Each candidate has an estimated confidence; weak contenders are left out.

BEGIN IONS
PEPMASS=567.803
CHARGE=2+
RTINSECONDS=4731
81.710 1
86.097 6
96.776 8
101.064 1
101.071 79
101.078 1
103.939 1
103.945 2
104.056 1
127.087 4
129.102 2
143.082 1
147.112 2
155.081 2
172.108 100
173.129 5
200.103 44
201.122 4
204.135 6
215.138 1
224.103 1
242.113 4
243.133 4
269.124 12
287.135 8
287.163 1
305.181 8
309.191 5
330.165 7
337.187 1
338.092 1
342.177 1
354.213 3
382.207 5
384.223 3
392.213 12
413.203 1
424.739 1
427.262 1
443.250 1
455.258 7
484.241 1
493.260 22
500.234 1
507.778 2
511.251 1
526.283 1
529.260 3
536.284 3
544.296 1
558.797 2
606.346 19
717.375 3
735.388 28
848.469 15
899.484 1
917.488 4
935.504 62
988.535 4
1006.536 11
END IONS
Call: [Carbamidomethyl]-AASLEITSTGK
Match confidence: 75%
Alternatives: another sequence or form - 25%
Precursor neutral mass: 1133.591 Da
Peaks accounted for: 172.108: a2+ | 101.071: a1+ | 935.504: y9+ | 200.103: b2+ | 735.388: y7+ | 493.260: y5+ | 606.346: y6+ | 848.469: y8+ | 392.213: y4+ | 269.124: b3-H2O+ | 1006.536: y10+ | 287.135: b3+ | 305.181: y3+ | 330.165: internal SLE | 86.097: imm. L/I | 204.135: y2+ | 173.129: internal SL-CO | 382.207: b4-H2O+ | 917.488: y9-H2O+ | 201.122: internal SL | 988.535: y10-H2O+ | 243.133: internal LE | 529.260: b5+ | 717.375: y7-H2O+ | 147.112: y1+ | 129.102: y1-H2O+ | 558.797: parent-H2O++ | 215.138: internal IT | 443.250: internal SLEI | 511.251: b5-H2O+ | 424.739: y8++

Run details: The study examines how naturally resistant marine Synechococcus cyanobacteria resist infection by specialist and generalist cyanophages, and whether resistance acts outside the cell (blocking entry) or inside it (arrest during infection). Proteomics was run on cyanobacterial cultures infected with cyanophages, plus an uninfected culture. Protease for the digest: trypsin. Measured on Q Exactive (HCD).